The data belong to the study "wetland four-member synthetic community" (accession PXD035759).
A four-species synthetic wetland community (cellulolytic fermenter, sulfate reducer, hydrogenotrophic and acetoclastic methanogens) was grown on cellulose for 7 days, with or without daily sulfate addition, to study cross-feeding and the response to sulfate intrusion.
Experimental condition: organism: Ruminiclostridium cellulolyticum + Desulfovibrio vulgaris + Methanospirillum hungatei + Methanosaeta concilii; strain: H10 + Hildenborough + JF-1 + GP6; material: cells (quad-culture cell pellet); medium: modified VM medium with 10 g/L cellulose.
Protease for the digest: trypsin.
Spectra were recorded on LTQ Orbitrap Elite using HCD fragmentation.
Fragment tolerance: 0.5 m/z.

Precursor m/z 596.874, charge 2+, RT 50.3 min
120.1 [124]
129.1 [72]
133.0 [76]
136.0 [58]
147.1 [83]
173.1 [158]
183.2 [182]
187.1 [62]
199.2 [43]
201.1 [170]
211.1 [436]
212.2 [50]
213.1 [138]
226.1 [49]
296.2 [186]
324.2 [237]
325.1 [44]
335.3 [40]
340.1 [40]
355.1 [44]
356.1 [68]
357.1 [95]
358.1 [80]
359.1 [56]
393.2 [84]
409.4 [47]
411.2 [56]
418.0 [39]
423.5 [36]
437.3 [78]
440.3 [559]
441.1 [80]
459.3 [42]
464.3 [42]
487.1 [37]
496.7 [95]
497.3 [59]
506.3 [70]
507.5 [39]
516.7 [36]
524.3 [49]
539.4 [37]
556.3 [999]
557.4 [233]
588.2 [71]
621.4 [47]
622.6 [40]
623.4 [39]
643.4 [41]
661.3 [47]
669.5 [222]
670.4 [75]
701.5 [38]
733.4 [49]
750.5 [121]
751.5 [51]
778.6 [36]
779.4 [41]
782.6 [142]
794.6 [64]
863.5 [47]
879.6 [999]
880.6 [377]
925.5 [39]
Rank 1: LSIPLIPGLNR, firm, 99%
Intensity explained: 59%
Taxon: Ruminiclostridium cellulolyticum
Order taken from the database: L1-S2, G8-R11
Peaks accounted for:
120.1 [124] [?]
129.1 [72] [?]
133.0 [76] [?]
136.0 [58] [?]
147.1 [83] [?]
173.1 [158] [a2]
183.2 [182] [b2-H2O]
187.1 [62] [?]
199.2 [43] [?]
201.1 [170] [b2]
211.1 [436] [?]
212.2 [50] [?]
213.1 [138] [?]
226.1 [49] [?]
296.2 [186] [b3-H2O]
324.2 [237] [?]
325.1 [44] [?]
335.3 [40] [?]
340.1 [40] [?]
355.1 [44] [?]
356.1 [68] [?]
357.1 [95] [?]
358.1 [80] [?]
359.1 [56] [?]
393.2 [84] [b4-H2O]
409.4 [47] [?]
411.2 [56] [?]
418.0 [39] [?]
423.5 [36] [?]
437.3 [78] [?]
440.3 [559] [y8^2]
441.1 [80] [?]
459.3 [42] [y4]
464.3 [42] [?]
487.1 [37] [?]
496.7 [95] [y9^2]
497.3 [59] [?]
506.3 [70] [b5-H2O]
507.5 [39] [?]
516.7 [36] [?]
524.3 [49] [b5]
539.4 [37] [?]
556.3 [999] [y5]
557.4 [233] [y5 13C]
588.2 [71] [?]
621.4 [47] [?]
622.6 [40] [?]
623.4 [39] [?]
643.4 [41] [?]
661.3 [47] [?]
669.5 [222] [y6]
670.4 [75] [y6 13C]
701.5 [38] [?]
733.4 [49] [?]
750.5 [121] [?]
751.5 [51] [?]
778.6 [36] [?]
779.4 [41] [?]
782.6 [142] [y7]
794.6 [64] [?]
863.5 [47] [?]
879.6 [999] [y8]
880.6 [377] [y8 13C]
925.5 [39] [?]